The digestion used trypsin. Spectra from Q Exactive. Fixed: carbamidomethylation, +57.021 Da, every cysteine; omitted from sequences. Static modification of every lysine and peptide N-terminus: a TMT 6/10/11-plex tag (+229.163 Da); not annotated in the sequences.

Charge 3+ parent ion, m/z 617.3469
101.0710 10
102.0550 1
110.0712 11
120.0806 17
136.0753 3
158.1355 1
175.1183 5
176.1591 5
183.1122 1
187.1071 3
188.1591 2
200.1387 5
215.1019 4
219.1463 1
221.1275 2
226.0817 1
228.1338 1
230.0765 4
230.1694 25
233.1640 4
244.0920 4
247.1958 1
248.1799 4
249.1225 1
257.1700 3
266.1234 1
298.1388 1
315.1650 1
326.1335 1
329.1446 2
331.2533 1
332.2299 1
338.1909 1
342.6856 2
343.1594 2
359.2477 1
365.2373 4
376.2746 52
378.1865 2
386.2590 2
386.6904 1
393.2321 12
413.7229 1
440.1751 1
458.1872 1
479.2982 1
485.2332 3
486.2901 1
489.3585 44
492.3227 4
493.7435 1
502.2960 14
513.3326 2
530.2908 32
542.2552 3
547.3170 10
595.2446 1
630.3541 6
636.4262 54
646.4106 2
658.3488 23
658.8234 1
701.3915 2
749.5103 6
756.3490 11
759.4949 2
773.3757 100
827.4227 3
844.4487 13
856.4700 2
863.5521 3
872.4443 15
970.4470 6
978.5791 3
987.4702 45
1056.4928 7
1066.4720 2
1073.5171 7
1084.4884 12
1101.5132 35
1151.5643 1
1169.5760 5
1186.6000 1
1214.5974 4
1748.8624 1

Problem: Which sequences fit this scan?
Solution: YHQDVDNIFLK 99%

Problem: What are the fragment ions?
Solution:
* 773.3757 = b4+
* 636.4262 = y3+
* 376.2746 = y1+
* 987.4702 = b6+
* 489.3585 = y2+
* 1101.5132 = b7+
* 530.2908 = b2+
* 230.1694 = intact tag
* 658.3488 = b3+
* 120.0806 = F immonium
* 872.4443 = b5+
* 502.2960 = a2+
* 844.4487 = a5+
* 1084.4884 = b7-NH3+
* 393.2321 = b1+
* 756.3490 = b4-NH3+
* 110.0712 = H immonium
* 101.0710 = Q immonium
* 1073.5171 = a7+
* 970.4470 = b6-NH3+
* 630.3541 = a3+
* 749.5103 = y4+
* 200.1387 = NI-CO internal
* 244.0920 = QD internal
* 230.0765 = DN internal
* 1214.5974 = b8+
* 365.2373 = a1+
* 215.1019 = DV internal
* 187.1071 = DV-CO internal
* 542.2552 = b7-H2O++
* 485.2332 = b6-H2O++
* 978.5791 = y6+
* 136.0753 = Y immonium
* 863.5521 = y5+
* 343.1594 = QDV internal
* 329.1446 = VDN internal
* 378.1865 = b4-H2O++
* 228.1338 = NI internal
* 1186.6000 = a8+
* 266.1234 = HQ internal
* 458.1872 = QDVD internal
* 359.2477 = y1-NH3+

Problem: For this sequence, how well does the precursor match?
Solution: The m/z calculates to 617.3453, so the error is +2.6 ppm.

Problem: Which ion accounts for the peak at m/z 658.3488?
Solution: m/z 658.3488 is labelled b3+, which refers to the first 3 residues (YHQ), charge 1+.

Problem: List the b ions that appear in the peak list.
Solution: b1, b2, b3, b4, b5, b6, b7 and b8.

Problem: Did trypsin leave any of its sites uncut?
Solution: No, none.